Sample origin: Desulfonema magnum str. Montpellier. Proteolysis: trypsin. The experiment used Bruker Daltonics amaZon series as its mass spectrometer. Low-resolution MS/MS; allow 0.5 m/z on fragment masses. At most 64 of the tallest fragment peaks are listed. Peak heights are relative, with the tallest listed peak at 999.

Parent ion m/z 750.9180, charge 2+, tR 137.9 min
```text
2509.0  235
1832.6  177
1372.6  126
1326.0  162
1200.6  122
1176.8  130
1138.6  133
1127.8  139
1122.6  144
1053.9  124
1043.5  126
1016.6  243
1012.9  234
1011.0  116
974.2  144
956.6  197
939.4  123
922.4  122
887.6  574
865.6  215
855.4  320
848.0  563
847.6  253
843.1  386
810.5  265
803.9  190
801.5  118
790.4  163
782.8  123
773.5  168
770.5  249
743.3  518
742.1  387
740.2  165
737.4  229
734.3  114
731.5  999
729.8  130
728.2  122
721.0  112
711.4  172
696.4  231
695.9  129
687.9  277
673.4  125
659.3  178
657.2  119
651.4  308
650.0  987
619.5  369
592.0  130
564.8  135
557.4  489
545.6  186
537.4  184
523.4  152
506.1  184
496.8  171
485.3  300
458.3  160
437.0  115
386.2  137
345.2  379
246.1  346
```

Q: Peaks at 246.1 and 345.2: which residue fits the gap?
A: Spacing 99.1 -> valine (V), residue mass 99.1.

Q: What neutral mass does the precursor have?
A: 1499.821 Da. Working: subtract the proton mass 1.00728 from the m/z, then multiply by 2.

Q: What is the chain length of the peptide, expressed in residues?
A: 14 residues long.

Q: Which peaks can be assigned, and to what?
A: 246.1 -> y2+, 345.2 -> y3+, 386.2 -> b4+, 458.3 -> y4+, 485.3 -> b5+, 545.6 -> y5+, 650.0 -> y12-H2O++, 731.5 -> y6+, 742.1 -> precursor-H2O++, 770.5 -> b8+, 887.6 -> y8+, 939.4 -> b9-NH3+, 956.6 -> b9+, 1016.6 -> y9+, 1043.5 -> b10+, 1138.6 -> b11-H2O+

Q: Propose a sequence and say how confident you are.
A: AISNVEGVWSLVAR - 99%

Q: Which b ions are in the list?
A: b4, b5, b8, b9 and b10.

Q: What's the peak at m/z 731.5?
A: Assignment for m/z 731.5: y6+, i.e. the last 6 residues (WSLVAR), charge 1+.

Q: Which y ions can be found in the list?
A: y2, y3, y4, y5, y6, y8 and y9.